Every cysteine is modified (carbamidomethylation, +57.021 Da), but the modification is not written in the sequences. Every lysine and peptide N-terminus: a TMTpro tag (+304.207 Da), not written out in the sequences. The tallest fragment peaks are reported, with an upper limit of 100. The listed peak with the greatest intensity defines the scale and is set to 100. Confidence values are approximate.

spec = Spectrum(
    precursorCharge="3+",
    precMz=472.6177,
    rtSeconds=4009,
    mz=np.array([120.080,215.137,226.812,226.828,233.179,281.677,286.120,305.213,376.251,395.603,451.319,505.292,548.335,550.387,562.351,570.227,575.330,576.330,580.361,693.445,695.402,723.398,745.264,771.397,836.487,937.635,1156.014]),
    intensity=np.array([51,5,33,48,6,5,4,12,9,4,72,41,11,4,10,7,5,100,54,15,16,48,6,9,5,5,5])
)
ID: AEAFLEK - confident
Modified residues: only the fixed ones | Elemental formula: C53[13C]14H108N10[15N]4O18 | Theoretical neutral mass: 1414.8317 Da | Backbone bonds with an ion: 6 of 6 | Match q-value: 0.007 | Protein: Uncharacterized protein (Bd2846, Q6MJD3) | Location: 194-200 | Organism: Bdellovibrio bacteriovorus | Precursor neutral mass: 1414.831 Da | Order taken from the database: none
Peak annotations:
120.080	imm F
281.677	y_2-H2O++
305.213	tag ion
376.251	b_1
451.319	y_1
505.292	b_2
548.335	a_3
562.351	y_2-H2O
576.330	b_3
580.361	y_2
693.445	y_3
695.402	a_4
723.398	b_4
836.487	b_5

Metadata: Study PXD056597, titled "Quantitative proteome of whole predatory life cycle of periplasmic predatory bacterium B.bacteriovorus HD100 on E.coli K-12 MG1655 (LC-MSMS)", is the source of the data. Biological source: Bdellovibrio bacteriovorus HD100. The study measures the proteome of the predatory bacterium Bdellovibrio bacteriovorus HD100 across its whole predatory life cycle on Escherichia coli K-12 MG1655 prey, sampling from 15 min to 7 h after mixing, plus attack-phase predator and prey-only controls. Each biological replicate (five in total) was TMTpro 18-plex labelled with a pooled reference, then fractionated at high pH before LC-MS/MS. Experimental condition: strain: HD100 and K-12 MG1655; material: cell pellet; genotype: wild type; medium: Ca/HEPES buffer. Digested with trypsin. Acquisition was done on Orbitrap Fusion Lumos.